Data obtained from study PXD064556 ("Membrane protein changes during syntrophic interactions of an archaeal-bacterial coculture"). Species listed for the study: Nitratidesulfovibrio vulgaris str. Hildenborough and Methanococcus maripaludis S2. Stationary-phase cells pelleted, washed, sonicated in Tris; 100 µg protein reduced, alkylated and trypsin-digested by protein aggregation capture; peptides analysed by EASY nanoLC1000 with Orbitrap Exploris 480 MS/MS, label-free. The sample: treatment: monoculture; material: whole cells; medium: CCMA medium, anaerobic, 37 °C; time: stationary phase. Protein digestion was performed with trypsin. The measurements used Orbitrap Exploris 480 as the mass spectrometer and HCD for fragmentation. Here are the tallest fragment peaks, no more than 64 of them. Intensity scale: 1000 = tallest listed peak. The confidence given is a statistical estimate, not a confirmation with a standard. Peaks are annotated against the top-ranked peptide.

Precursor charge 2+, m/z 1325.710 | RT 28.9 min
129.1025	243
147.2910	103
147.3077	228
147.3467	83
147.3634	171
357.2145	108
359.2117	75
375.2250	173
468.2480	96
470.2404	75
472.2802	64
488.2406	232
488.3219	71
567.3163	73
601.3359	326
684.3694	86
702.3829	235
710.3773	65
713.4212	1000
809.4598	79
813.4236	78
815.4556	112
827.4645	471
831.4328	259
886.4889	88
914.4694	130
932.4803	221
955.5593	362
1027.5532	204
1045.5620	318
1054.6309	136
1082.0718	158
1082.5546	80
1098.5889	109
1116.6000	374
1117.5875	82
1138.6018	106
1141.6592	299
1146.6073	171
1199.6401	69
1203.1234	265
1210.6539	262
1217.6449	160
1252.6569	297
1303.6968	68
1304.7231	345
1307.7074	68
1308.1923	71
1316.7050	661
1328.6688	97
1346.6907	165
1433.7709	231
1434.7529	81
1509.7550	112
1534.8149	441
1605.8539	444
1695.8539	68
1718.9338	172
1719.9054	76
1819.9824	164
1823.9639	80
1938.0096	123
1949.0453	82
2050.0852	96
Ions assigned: y1-H2O at 129.1025, y3-H2O at 357.2145, b3 at 359.2117, y3 at 375.2250, internal PQIE at 468.2480, b4-H2O at 470.2404, internal KELT at 472.2802, internal PQIEV at 567.3163, b5 at 601.3359, b6-H2O at 684.3694, b6 at 702.3829, y6 at 713.4212, y7-H2O at 809.4598, b7-H2O at 813.4236, y7 at 827.4645, b7 at 831.4328, b8-H2O at 914.4694, b8 at 932.4803, y8 at 955.5593, b9-H2O at 1027.5532, b9 at 1045.5620, y9 at 1054.6309, b10-H2O at 1098.5889, b10 at 1116.6000, b20²⁺ at 1138.6018, y10 at 1141.6592, y20²⁺ at 1146.6073, b11-H2O at 1199.6401, b21²⁺ at 1203.1234, y21²⁺ at 1210.6539, b11 at 1217.6449, b22²⁺ at 1252.6569, y11 at 1304.7231, parent-H2O²⁺ at 1316.7050, b12-H2O at 1328.6688, b12 at 1346.6907, y12 at 1433.7709, b13 at 1509.7550, y13 at 1534.8149, y14 at 1605.8539, b15 at 1695.8539, y15 at 1718.9338, y16 at 1819.9824, b16 at 1823.9639, b17 at 1938.0096, y17 at 1949.0453, y18 at 2050.0852
Putative IDs:
1. MVKELTETLATEYSVKNPQIEVK (99%)
Modified residues: none | Calculated mass: 2649.3935 Da | Share of listed intensity explained: 85% | Bond coverage: 18 of 22 | Taxon: Methanococcus maripaludis | Precursor neutral mass: 2649.405 Da | Stretches of unproven order: M1-V2, E4-L5, P18-I20